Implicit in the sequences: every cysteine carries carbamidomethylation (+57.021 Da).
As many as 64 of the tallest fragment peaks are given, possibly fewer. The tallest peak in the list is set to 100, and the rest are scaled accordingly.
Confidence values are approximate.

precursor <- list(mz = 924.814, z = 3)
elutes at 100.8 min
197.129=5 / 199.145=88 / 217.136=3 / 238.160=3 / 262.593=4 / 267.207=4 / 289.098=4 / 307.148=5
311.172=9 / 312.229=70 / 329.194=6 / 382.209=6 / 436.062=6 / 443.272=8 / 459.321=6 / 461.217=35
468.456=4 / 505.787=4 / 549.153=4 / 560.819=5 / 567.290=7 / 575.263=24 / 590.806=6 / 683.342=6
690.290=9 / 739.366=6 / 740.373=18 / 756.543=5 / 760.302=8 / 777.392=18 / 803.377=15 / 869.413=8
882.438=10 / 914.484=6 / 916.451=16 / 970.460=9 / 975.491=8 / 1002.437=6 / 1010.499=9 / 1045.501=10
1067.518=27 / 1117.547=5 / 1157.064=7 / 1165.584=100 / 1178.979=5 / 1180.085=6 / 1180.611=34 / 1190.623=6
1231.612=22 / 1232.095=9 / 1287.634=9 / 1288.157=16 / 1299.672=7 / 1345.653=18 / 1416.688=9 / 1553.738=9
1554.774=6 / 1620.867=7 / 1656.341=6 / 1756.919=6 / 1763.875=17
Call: VVLMPVNAGQPLHASNVELLDNPGCK [very strong, 99%]
PTMs: only the fixed ones
Formula: C120H198N34O37S2
Monoisotopic mass: 2771.4099 Da
Bond coverage: 16 of 25
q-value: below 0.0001
Protein match: Inositol 1,4,5-trisphosphate-gated calcium channel ITPR2 (Itpr2, Q9Z329)
Residues: 182-207
Protein's organism: Mus musculus
What each peak is: 307.148 -> y2, 461.217 -> y4, 575.263 -> y5, 690.290 -> y6, 803.377 -> y7, 916.451 -> y8, 1045.501 -> y9, 1345.653 -> y12, 1416.688 -> y13, 1553.738 -> y14, 1763.875 -> y16, 882.438 -> y16²⁺, 1010.499 -> y19²⁺, 1067.518 -> y20²⁺, 1165.584 -> y22²⁺, 1287.634 -> y24²⁺, 199.145 -> b2, 312.229 -> b3, 443.272 -> b4, 1157.064 -> y22-NH3²⁺, 197.129 -> int. PV, 311.172 -> int. PVN, 382.209 -> int. PVNA, 567.290 -> int. PVNAGQ

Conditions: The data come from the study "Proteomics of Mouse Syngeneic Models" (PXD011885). Species: Mus musculus. Sample conditions: strain: EL4; tumor type: T cell lymphoma; extract: membrane-enriched fraction. The digest was prepared with trypsin. Instrument and fragmentation method: Q Exactive, HCD.